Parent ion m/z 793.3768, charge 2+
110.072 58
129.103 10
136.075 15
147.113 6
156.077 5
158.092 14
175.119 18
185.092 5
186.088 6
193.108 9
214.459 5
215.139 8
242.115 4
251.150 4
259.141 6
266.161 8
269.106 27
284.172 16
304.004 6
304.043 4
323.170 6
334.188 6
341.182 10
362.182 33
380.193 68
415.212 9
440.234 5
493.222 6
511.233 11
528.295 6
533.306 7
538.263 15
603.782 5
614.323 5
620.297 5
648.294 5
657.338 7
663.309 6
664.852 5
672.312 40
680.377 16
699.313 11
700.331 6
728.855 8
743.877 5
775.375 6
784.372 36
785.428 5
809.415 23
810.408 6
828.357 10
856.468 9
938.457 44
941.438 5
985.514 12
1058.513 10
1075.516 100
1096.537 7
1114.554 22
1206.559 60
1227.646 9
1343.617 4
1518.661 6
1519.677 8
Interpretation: ELHMHEEFSGLTR
Conf.: secure, 99%
Not ruled out: none found
Molecular formula: C68H104N20O22S; Precursor error: +2.3 ppm; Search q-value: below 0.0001; Neutral mass: 1584.739 Da
Assigned peaks:
| m/z | ion |
|---|---|
| 175.119 | y1 |
| 533.306 | y5 |
| 680.377 | y6 |
| 809.415 | y7 |
| 938.457 | y8 |
| 1075.516 | y9 |
| 538.263 | y9++ |
| 1206.559 | y10 |
| 603.782 | y10++ |
| 1343.617 | y11 |
| 672.312 | y11++ |
| 728.855 | y12++ |
| 380.193 | b3 |
| 511.233 | b4 |
| 648.294 | b5 |
| 158.092 | y1-NH3 |
| 259.141 | y2-NH3 |
| 663.309 | y11-H2O++ |
| 362.182 | b3-H2O |
| 493.222 | b4-H2O |
| 215.139 | a2 |
| 620.297 | a5 |
| 784.372 | precursor-H2O++ |
| 251.150 | int(LH) |
| 269.106 | int(HM) |
| 110.072 | imm(H) |
Probable second peptide in the scan: VGTTLEEAKEIMHK [z=2] - y1 147.113, y2 284.172, y3 415.212, y4 528.295, y5 657.338, y7 856.468, y8 985.514, y9 1114.554, y10 1227.646

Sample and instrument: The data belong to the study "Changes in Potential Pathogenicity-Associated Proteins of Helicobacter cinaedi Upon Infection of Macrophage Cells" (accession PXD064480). Sample: Helicobacter cinaedi CCUG 18818 = ATCC BAA-847. The sample: strain: ATCC BAA-847. For digestion, trypsin was used. The mass spectrometer was Q Exactive HF.